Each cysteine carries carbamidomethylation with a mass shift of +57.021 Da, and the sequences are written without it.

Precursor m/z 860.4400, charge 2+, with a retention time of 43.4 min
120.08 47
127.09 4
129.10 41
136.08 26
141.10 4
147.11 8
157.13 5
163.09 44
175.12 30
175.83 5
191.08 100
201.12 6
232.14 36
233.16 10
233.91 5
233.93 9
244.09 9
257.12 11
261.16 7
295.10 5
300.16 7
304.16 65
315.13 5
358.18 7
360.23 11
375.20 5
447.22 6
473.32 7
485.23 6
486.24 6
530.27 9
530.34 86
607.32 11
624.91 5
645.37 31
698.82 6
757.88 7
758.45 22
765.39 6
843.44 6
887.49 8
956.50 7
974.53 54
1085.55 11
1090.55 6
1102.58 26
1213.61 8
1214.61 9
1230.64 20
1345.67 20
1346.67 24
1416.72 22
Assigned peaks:
120.08 immonium F
163.09 a1
175.12 y1
191.08 b1
232.14 y2
244.09 internal DQ
257.12 internal QQ
300.16 internal LAD
304.16 b2
315.13 internal ADQ
360.23 y3
375.20 b3
473.32 y4
530.34 y5
607.32 y11-NH3^2+
645.37 y6
758.45 y7
887.49 y8
956.50 y9-H2O
974.53 y9
1085.55 y10-NH3
1102.58 y10
1213.61 y11-NH3
1214.61 y11-NH3 iso1
1230.64 y11
1345.67 y12
1346.67 y12 iso1
1416.72 y13
Match: [Carbamyl]-FLADQQSEIDGLKGR
Probability correct: 99%
Molecular formula: C73H118N22O26 | Calculated mass: 1718.8588 Da | Share of listed intensity explained: 78% | Bonds covered: 14 of 14 | From protein: Nucleoprotein TPR (TPR, P12270) | Taxon: Homo sapiens | Stretches of unproven order: none

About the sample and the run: The material is from Homo sapiens. Recorded for this sample: material: lung tissue; clinical group: lung squamous cell carcinoma tumor; method: label-free LC-MS/MS, Q Exactive, basic reversed-phase fractionation; fraction: bRPLC fraction 02. The digesting enzyme was trypsin. Acquired with HCD fragmentation.